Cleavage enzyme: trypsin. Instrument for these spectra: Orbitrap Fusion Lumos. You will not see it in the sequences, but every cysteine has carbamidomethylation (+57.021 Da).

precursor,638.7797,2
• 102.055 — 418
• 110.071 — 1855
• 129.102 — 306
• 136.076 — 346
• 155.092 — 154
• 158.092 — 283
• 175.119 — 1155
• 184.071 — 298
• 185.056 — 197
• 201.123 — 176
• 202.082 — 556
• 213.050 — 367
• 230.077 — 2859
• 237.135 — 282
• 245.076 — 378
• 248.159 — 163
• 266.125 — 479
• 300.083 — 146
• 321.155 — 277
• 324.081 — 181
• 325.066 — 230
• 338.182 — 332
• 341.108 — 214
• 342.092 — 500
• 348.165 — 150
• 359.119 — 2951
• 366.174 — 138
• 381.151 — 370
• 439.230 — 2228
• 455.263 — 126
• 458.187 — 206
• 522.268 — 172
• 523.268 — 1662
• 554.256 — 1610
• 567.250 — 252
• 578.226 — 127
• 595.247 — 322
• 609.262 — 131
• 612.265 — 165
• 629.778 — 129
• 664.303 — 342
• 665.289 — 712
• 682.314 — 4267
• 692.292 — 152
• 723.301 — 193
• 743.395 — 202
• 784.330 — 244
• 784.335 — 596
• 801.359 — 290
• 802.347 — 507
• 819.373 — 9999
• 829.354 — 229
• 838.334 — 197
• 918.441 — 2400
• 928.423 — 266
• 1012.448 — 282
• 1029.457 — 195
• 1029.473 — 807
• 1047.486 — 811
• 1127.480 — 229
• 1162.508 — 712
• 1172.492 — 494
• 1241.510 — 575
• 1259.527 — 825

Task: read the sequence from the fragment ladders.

The precursor's neutral mass is 1275.545 Da, given m/z 638.7797 and charge 2+.

Beginning at water plus a proton (19.018), read the y ions from the C-terminus:
y1 175.119: +156.101 = R
y2 338.182: +163.063 = Y
y3 439.230: +101.048 = T
y4 554.256: +115.026 = D
y5 682.314: +128.058 = Q
y6 819.373: +137.059 = H
y7 918.441: +99.068 = V
y8 1047.486: +129.045 = E
y9 1162.508: +115.022 = D
The whole peptide (MH+) lies 114.04 above the last y ion, matching N

b ions, from the N-terminus, starting at a proton (1.007):
b2 230.077: +229.070 = a mass that would fit D + N
b3 359.119: +129.042 = E
b4 458.187: +99.068 = V
b5 595.247: +137.060 = H
b6 723.301: +128.054 = Q
b7 838.334: +115.033 = D
The whole peptide (MH+ - H2O) lies 420.21 above the last b ion, matching a stretch of undetermined residues

The matched sequence, NDEVHQDTYR, has a theoretical mass of 1275.548 Da.

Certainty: 99%
Annotation: 819.373 is y6; 682.314 is y5; 359.119 is b3; 230.077 is b2; 918.441 is y7; 439.230 is y3; 110.071 is imm(H); 554.256 is y4; 175.119 is y1; 1047.486 is y8; 1029.473 is y8-H2O; 665.289 is y5-NH3; 1162.508 is y9; 202.082 is a2; 802.347 is y6-NH3; 342.092 is b3-NH3; 266.125 is int. HQ; 102.055 is imm(E); 245.076 is int. DE; 381.151 is int. HQD; 213.050 is b2-NH3; 136.076 is imm(Y); 664.303 is y5-H2O; 338.182 is y2; 595.247 is b5; 801.359 is y6-H2O; 158.092 is y1-NH3; 237.135 is int. VH; 321.155 is y2-NH3; 567.250 is a5; 341.108 is b3-H2O; 458.187 is b4; 838.334 is b7; 723.301 is b6; 348.165 is int. EVH-H2O; 366.174 is int. EVH; 629.778 is precursor-H2O 2+